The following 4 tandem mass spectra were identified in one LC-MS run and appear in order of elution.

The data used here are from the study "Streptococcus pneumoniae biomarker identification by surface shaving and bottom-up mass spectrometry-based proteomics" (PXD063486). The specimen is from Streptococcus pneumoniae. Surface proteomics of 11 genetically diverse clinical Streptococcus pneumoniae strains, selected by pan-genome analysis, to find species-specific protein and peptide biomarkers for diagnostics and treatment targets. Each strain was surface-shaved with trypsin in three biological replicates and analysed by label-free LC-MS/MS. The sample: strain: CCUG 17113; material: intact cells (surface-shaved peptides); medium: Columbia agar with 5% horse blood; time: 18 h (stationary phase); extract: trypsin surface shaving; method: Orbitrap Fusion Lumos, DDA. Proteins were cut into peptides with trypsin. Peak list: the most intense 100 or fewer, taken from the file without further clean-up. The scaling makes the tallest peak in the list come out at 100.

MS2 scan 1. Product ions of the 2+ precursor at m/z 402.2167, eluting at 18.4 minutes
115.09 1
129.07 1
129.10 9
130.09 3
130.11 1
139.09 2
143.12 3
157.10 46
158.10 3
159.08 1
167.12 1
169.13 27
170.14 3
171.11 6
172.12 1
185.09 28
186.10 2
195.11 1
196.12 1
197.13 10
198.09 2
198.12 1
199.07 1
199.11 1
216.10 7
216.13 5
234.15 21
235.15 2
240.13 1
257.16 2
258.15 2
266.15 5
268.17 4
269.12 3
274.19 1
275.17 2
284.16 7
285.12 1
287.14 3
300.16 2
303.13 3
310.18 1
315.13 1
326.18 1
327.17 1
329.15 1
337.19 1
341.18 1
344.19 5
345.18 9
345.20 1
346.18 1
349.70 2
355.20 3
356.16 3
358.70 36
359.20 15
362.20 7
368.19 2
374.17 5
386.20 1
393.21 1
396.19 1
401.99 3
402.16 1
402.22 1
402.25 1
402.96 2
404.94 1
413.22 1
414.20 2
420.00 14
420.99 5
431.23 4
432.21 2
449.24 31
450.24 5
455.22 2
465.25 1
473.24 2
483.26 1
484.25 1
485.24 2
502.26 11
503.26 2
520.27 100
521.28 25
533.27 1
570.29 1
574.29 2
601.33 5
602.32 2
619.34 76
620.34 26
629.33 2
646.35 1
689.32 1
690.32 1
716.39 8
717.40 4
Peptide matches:
- SPVASQSK	99%
Molecular formula: C33H58N10O13
Monoisotopic mass: 802.4185 Da
Termini: one end was not made by the enzyme
Matched peaks:
* 234.15 = y2
* 362.20 = y3
* 449.24 = y4
* 520.27 = y5
* 619.34 = y6
* 310.18 = y6++
* 716.39 = y7
* 358.70 = y7++
* 185.09 = b2
* 284.16 = b3
* 355.20 = b4
* 570.29 = b6
* 129.10 = y1-H2O
* 130.09 = y1-NH3
* 216.13 = y2-H2O
* 344.19 = y3-H2O
* 345.18 = y3-NH3
* 431.23 = y4-H2O
* 432.21 = y4-NH3
* 502.26 = y5-H2O
* 601.33 = y6-H2O
* 349.70 = y7-H2O++
* 266.15 = b3-H2O
* 337.19 = b4-H2O
* 157.10 = a2
* 393.21 = precursor-H2O++
* 402.22 = precursor++
* 143.12 = int(VA-CO)
* 159.08 = int(AS)
* 169.13 = int(PV-CO)
* 171.11 = int(VA)
* 197.13 = int(PV)
* 198.09 = int(SQ-H2O)
* 216.10 = int(SQ)
* 240.13 = int(VAS-H2O)
* 258.15 = int(VAS)
* 268.17 = int(PVA)
* 269.12 = int(ASQ-H2O)
* 285.12 = int(SQS-H2O)
* 287.14 = int(ASQ)
* 303.13 = int(SQS)
* 374.17 = int(ASQS)
* 386.20 = int(VASQ)
* 483.26 = int(PVASQ)
* 130.11 = y1-H2O iso1
* 158.10 = a2 iso1
* 170.14 = int(PV-CO) iso1
* 172.12 = int(VA) iso1
* 186.10 = b2 iso1
* 235.15 = y2 iso1
* 345.20 = y3-H2O iso1
* 346.18 = y3-NH3 iso1
* 359.20 = y7++ iso1
* 450.24 = y4 iso1
* 503.26 = y5-H2O iso1
* 521.28 = y5 iso1
* 620.34 = y6 iso1
* 717.40 = y7 iso1

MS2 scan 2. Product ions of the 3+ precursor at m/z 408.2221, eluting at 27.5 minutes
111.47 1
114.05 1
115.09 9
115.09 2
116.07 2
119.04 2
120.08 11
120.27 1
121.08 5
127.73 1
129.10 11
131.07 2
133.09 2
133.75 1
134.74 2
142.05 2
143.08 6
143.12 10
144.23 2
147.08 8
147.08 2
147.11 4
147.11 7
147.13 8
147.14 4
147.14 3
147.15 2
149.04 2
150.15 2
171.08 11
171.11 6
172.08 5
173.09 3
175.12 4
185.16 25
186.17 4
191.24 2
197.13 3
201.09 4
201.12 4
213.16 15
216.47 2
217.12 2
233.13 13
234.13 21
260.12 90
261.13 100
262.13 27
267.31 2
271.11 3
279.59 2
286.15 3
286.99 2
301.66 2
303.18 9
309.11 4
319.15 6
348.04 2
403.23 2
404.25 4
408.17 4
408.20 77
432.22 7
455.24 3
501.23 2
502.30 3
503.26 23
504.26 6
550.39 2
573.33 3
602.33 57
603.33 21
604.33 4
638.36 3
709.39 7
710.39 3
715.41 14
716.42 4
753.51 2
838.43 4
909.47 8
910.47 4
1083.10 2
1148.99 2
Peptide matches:
- AAAVAEAAYKEK with an M+1 precursor	90%
Molecular formula: C54H88N14O18
Monoisotopic mass: 1220.6401 Da
Matched peaks:
* 147.11 = y1
* 404.25 = y3
* 638.36 = y5
* 709.39 = y6
* 838.43 = y7
* 909.47 = y8
* 455.24 = y8++
* 143.08 = b2
* 129.10 = y1-H2O
* 115.09 = a2
* 710.39 = y6 iso1
* 910.47 = y8 iso1

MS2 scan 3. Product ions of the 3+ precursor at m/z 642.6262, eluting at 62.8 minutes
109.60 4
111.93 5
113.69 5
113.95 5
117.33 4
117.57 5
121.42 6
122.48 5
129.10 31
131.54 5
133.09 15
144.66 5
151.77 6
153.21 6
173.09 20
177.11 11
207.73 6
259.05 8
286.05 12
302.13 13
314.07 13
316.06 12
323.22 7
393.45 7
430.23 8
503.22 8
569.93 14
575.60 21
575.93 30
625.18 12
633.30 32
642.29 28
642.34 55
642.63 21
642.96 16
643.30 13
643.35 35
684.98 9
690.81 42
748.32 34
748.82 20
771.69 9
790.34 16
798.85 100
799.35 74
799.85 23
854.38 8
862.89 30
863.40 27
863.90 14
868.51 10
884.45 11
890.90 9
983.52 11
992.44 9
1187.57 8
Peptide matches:
- AEKTDDQQAEEDYARR with an M+1 precursor	90%
Molecular formula: C77H121N25O33
Monoisotopic mass: 1923.8559 Da
Matched peaks:
* 633.30 = y10++
* 690.81 = y11++
* 748.32 = y12++
* 798.85 = y13++
* 862.89 = y14++
* 575.60 = y14+++
* 430.23 = b4
* 992.44 = y8-NH3
* 854.38 = y14-NH3++
* 173.09 = a2
* 642.29 = precursor+++
* 575.93 = y14+++ iso1
* 748.82 = y12++ iso1
* 799.35 = y13++ iso1
* 799.85 = y13++ iso2
* 863.40 = y14++ iso1
* 863.90 = y14++ iso2

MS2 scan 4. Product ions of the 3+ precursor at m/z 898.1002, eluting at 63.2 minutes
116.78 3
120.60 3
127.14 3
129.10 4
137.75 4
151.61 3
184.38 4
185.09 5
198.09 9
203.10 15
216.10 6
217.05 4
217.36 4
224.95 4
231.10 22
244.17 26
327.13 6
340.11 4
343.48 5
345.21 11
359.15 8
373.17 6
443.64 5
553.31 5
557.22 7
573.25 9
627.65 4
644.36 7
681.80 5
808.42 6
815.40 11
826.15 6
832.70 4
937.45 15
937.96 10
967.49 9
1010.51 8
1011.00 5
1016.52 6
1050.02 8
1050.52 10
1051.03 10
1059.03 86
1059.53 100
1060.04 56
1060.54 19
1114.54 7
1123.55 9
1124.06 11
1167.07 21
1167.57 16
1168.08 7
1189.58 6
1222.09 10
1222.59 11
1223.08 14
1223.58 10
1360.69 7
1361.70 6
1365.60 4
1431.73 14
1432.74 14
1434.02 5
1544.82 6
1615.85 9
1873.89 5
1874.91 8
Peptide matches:
- TEQSEPSSTEAIASEKKEDEAVTPK with an M+1 precursor	99%
Molecular formula: C111H183N29O48
Monoisotopic mass: 2690.2770 Da
Matched peaks:
* 244.17 = y2
* 345.21 = y3
* 644.36 = y6
* 1016.52 = y9
* 1360.69 = y12
* 1431.73 = y13
* 1544.82 = y14
* 1615.85 = y15
* 808.42 = y15++
* 1010.51 = y19++
* 1059.03 = y20++
* 1123.55 = y21++
* 1167.07 = y22++
* 231.10 = b2
* 359.15 = b3
* 129.10 = y1-H2O
* 1050.02 = y20-H2O++
* 1114.54 = y21-H2O++
* 1222.09 = y23-H2O++
* 557.22 = b5-H2O
* 203.10 = a2
* 185.09 = int(PS)
* 198.09 = int(QS-H2O)
* 216.10 = int(QS)
* 373.17 = int(KED)
* 573.25 = int(PSSTEA)
* 1011.00 = y19++ iso1
* 1050.52 = y20-H2O++ iso1
* 1051.03 = y20-H2O++ iso2
* 1059.53 = y20++ iso1
* 1060.04 = y20++ iso2
* 1060.54 = y20++ iso3
* 1124.06 = y21++ iso1
* 1167.57 = y22++ iso1
* 1168.08 = y22++ iso2
* 1222.59 = y23-H2O++ iso1
* 1223.08 = y23-H2O++ iso2
* 1223.58 = y23-H2O++ iso3
* 1361.70 = y12 iso1
* 1432.74 = y13 iso1